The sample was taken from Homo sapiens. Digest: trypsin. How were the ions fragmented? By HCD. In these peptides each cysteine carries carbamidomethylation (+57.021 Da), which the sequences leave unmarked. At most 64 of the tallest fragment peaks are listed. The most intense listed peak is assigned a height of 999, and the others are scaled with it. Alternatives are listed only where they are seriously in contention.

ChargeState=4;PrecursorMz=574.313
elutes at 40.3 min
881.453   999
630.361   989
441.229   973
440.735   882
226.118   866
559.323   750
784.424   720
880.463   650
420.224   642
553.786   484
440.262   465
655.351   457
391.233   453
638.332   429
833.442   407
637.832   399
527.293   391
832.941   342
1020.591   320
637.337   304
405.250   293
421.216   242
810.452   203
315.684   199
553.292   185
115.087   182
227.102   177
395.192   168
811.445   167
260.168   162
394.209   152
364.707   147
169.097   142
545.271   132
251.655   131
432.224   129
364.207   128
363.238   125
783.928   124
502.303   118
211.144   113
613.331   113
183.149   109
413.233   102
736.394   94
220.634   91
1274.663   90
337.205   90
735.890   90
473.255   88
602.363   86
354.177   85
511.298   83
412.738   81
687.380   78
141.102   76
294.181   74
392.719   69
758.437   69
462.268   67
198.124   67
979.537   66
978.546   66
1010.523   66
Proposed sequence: PLPPPQPPPVPAPQ(deam)PQQSPAPR - moderate, 70% / PLPPPQPPPVPAPQPQ(deam)QSPAPR - very weak, 30%
Localization is not certain.
Organism: Homo sapiens
What each peak is (top candidate):
881.453   999 (unassigned)
630.361   989 (b6)
441.229   973 (unassigned)
440.735   882 (y8++)
226.118   866 (PQ internal)
559.323   750 (PPPVPA internal)
784.424   720 (unassigned)
880.463   650 (y8)
420.224   642 (PPPQ internal)
553.786   484 (y10++)
440.262   465 (y4)
655.351   457 (y6)
391.233   453 (PPPV internal)
638.332   429 (y6-NH3)
833.442   407 (y16++ isotope)
637.832   399 (y12++)
527.293   391 (y5)
832.941   342 (y16++)
1020.591   320 (b10)
637.337   304 (y6-H2O)
405.250   293 (b4)
421.216   242 (unassigned)
810.452   203 (unassigned)
315.684   199 (unassigned)
553.292   185 (unassigned)
115.087   182 (unassigned)
227.102   177 (PQ(deam) internal)
395.192   168 (PAPQ(deam) internal)
811.445   167 (unassigned)
260.168   162 (unassigned)
394.209   152 (unassigned)
364.707   147 (unassigned)
169.097   142 (PA internal)
545.271   132 (y10-NH3++)
251.655   131 (unassigned)
432.224   129 (y8-NH3++)
364.207   128 (unassigned)
363.238   125 (unassigned)
783.928   124 (unassigned)
502.303   118 (b5)
211.144   113 (b2)
613.331   113 (b6-NH3)
183.149   109 (a2)
413.233   102 (unassigned)
736.394   94 (y14++ isotope)
220.634   91 (y4++)
1274.663   90 (unassigned)
337.205   90 (unassigned)
735.890   90 (y14++)
473.255   88 (unassigned)
602.363   86 (a6)
354.177   85 (PQQ internal)
511.298   83 (unassigned)
412.738   81 (unassigned)
687.380   78 (unassigned)
141.102   76 (PA-CO internal)
294.181   74 (PPV internal)
392.719   69 (unassigned)
758.437   69 (unassigned)
462.268   67 (PPVPA internal)
198.124   67 (PQ-CO internal)
979.537   66 (unassigned)
978.546   66 (unassigned)
1010.523   66 (unassigned)